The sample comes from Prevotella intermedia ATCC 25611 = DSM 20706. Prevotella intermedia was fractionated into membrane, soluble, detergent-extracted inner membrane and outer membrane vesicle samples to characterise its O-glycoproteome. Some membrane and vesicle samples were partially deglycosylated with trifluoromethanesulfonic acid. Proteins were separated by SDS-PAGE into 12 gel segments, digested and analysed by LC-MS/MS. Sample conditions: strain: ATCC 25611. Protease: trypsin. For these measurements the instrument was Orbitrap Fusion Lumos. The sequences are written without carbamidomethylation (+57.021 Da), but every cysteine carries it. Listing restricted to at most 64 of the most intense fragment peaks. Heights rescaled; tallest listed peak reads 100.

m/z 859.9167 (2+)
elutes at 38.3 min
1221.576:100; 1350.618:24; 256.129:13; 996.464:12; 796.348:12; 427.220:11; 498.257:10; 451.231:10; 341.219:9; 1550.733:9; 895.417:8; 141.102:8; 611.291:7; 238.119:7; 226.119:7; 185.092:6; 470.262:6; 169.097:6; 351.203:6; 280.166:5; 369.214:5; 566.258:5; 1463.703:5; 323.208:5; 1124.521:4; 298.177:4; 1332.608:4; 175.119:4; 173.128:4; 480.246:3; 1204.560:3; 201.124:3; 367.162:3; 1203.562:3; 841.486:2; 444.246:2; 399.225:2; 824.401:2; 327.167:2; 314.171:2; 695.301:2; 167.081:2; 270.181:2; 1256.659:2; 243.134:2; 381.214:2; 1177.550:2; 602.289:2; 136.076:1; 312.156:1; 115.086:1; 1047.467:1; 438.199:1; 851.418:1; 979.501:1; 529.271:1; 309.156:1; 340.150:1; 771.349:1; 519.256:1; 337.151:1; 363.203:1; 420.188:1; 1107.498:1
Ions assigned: 141.102 (a2) | 167.081 (internal-PS-H2O) | 169.097 (b2) | 173.128 (internal-SI-CO) | 175.119 (y1) | 185.092 (internal-PS) | 201.124 (internal-SI) | 226.119 (internal-PQ) | 238.119 (b3-H2O) | 243.134 (internal-IE) | 256.129 (b3) | 280.166 (internal-PSI-H2O) | 298.177 (internal-PSI) | 309.156 (internal-PQT-H2O) | 327.167 (internal-PQT) | 341.219 (a4) | 351.203 (b4-H2O) | 369.214 (b4) | 427.220 (internal-PSIE) | 451.231 (y3) | 470.262 (a5) | 480.246 (b5-H2O) | 498.257 (b5) | 566.258 (y4) | 602.289 (y10-H2O++) | 611.291 (y10++) | 695.301 (y5) | 796.348 (y6) | 895.417 (y7) | 996.464 (y8) | 1107.498 (y9-NH3) | 1124.521 (y9) | 1203.562 (y10-H2O) | 1204.560 (y10-NH3) | 1221.576 (y10) | 1332.608 (y11-H2O) | 1350.618 (y11) | 1463.703 (y12) | 1550.733 (y13)
Likeliest peptide: APSIEPQTVTEDFER
Confidence in the match: 99%
Modifications: none
Elemental formula: C74H115N19O28
Precursor error: +1.7 ppm
Precursor neutral mass: 1717.819 Da